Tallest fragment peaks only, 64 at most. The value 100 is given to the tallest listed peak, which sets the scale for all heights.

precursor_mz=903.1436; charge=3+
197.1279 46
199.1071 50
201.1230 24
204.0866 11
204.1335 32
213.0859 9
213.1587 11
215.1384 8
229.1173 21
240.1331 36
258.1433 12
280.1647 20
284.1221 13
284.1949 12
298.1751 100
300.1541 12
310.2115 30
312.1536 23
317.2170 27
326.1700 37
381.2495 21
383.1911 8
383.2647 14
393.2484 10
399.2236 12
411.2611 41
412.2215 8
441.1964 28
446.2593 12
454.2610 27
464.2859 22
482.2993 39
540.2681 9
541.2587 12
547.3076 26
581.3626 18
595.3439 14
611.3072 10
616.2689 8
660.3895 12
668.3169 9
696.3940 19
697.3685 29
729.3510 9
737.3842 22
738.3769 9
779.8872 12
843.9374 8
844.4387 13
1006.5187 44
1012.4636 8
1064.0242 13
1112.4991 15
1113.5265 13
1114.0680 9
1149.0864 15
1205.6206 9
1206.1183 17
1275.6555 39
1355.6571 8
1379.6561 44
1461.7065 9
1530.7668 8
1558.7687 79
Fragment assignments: 204.13 is y2 +GK; 317.22 is y3 +I; 446.26 is y4 +E; 547.31 is y5 +T; 660.39 is y6 +I; 1275.66 is y11; 1461.71 is y13 +GE; 1558.77 is y14 +P; 779.89 is y14++; 843.94 is y15++ +K; 1006.52 is y18++ +PVE; 1064.02 is y19++ +D; 1149.09 is y21++ +AV; 1205.62 is y22++ +L; 199.11 is b2 +TP; 298.18 is b3 +V; 411.26 is b4 +L; 482.30 is b5 +A; 581.36 is b6 +V; 696.39 is b7 +D; 280.16 is b3-H2O; 393.25 is b4-H2O; 464.29 is b5-H2O; 383.26 is a4; 197.13 is PV internal; 201.12 is VE-CO internal; 213.09 is DP internal; 213.16 is VL internal; 215.14 is IT internal; 229.12 is VE internal; 240.13 is EK-H2O internal; 258.14 is EK internal; 284.12 is PGE internal; 284.19 is VLA internal; 300.15 is EIG internal; 310.21 is PVL internal; 312.15 is VDP internal; 326.17 is PVE internal; 381.25 is PVLA internal; 383.19 is AVDP internal; 399.22 is LAVD internal; 441.20 is DPVE internal; 454.26 is PVEK internal; 595.34 is PVLAVD internal; 616.27 is PENFQ internal; 729.35 is PENFQI internal; 844.44 is y15++ 13C; 1206.12 is y22++ 13C
Top candidate: TPVLAVDPVEKPGEPENFQITEIGK (confident)
Formula: C122H195N29O40
Theoretical neutral mass: 2706.4116 Da
Precursor error: -1.0 ppm
Share of listed intensity explained: 83%
Bonds covered: 15 of 24
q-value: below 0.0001
Source protein: Titin isoform X1 (ttn.1, A0AC58GHJ4)
Organism: Danio rerio
Precursor neutral mass: 2706.409 Da

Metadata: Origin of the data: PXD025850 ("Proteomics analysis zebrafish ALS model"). Material from Danio rerio was analysed. The sample: material: whole larvae; time: 6 days post fertilization. Protease for the digest: trypsin. The instrument used was Q Exactive.